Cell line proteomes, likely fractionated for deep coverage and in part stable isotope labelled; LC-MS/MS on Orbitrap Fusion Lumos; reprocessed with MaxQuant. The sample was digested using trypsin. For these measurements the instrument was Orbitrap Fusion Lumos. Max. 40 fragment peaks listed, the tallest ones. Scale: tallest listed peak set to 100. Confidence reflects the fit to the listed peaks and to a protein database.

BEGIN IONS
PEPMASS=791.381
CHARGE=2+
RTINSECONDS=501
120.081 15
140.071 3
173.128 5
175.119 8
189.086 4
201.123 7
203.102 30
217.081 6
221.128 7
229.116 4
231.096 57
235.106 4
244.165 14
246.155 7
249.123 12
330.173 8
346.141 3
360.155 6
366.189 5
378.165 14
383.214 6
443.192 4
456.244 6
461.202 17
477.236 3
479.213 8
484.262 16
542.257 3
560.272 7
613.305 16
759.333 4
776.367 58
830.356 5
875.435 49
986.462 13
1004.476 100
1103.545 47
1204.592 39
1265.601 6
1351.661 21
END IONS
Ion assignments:
175.119,y1
246.155,y2
383.214,y3
484.262,y4
613.305,y5
776.367,y6
875.435,y7
1004.476,y8
1103.545,y9
1204.592,y10
1351.661,y11
231.096,b2
378.165,b3
479.213,b4
366.189,y3-NH3
759.333,y6-NH3
986.462,y8-H2O
360.155,b3-H2O
461.202,b4-H2O
560.272,b5-H2O
203.102,a2
173.128,int. TV-CO
201.123,int. TV
221.128,int. FT-CO
229.116,int. VE
249.123,int. FT
477.236,int. EFTV
120.081,imm. F
Peptide: TEFTVEVYETHAR 0.99
Molecular formula: C70H104N18O24; Theoretical neutral mass: 1580.7471 Da; Bonds covered: 11 of 12; Observed mass: 1580.747 Da; Stretches of unproven order: T1-E2